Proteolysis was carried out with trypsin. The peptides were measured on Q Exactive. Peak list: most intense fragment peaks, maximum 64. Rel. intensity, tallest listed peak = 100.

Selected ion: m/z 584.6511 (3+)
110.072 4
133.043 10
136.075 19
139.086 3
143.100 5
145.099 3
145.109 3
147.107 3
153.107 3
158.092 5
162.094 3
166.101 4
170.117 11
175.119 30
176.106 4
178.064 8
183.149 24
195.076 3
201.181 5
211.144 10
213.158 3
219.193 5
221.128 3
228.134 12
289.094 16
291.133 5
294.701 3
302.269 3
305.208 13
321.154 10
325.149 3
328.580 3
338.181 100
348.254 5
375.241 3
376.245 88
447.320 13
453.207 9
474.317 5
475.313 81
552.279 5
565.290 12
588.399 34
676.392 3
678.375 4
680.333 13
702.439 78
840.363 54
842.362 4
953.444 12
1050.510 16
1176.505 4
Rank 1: (+304.21)-AVLNPLC(+57.02)QVDYR (prob. 99%)
Elemental formula: C70[13C]7H126N21[15N]O22S | Calculated mass: 1750.9343 Da | Share of listed intensity explained: 82% | Bond coverage: 11 of 11 | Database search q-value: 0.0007 | Order not shown by the fragments: none
Fragment ions: y1 at 175.119, y2 at 338.181, y3 at 453.207, y4 at 552.279, y5 at 680.333, y6 at 840.363, y7 at 953.444, y8 at 1050.510, b1 at 376.245, b2 at 475.313, b3 at 588.399, b4 at 702.439, y1-17 at 158.092, y2-17 at 321.154, a1 at 348.254, a2 at 447.320, int(PL-28) at 183.149, int(PL) at 211.144, int(VL) at 213.158, int(LN) at 228.134, int(C(+57.02)Q) at 289.094, imm. C(cam) at 133.043, imm. Y at 136.075